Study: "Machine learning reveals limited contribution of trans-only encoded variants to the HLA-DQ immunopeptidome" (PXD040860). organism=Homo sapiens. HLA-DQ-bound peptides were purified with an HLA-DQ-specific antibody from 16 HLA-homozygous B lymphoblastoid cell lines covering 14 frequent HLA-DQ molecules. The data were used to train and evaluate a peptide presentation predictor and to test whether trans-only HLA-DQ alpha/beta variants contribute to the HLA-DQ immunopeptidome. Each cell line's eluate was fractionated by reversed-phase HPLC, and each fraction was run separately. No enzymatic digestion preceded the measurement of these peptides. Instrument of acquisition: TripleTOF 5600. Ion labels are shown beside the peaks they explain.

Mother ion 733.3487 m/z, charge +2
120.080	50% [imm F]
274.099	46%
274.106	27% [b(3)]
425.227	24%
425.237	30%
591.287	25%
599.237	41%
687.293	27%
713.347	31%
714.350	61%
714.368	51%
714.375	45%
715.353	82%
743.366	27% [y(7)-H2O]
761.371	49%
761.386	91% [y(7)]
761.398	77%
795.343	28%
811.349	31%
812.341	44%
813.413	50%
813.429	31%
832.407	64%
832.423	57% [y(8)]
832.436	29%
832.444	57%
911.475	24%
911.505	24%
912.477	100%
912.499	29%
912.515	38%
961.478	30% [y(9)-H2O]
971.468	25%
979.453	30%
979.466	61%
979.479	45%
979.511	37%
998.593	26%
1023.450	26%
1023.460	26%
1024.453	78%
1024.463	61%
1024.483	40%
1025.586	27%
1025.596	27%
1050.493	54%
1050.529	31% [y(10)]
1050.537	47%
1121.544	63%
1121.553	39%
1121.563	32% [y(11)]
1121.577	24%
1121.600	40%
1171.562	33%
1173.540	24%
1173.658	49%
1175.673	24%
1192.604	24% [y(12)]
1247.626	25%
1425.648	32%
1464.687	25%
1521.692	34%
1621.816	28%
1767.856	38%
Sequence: SDAAAAFAGLSREEA - 99%
Modifications: none; Formula: C61H96N18O24; Error: -1.1 ppm; Protein: L-amino-acid oxidase (IL4I1, Q96RQ9); Location: 401-415; Protein's organism: Homo sapiens; Order not fixed by the main ion series: S1-A3, A6-F7, G9-A15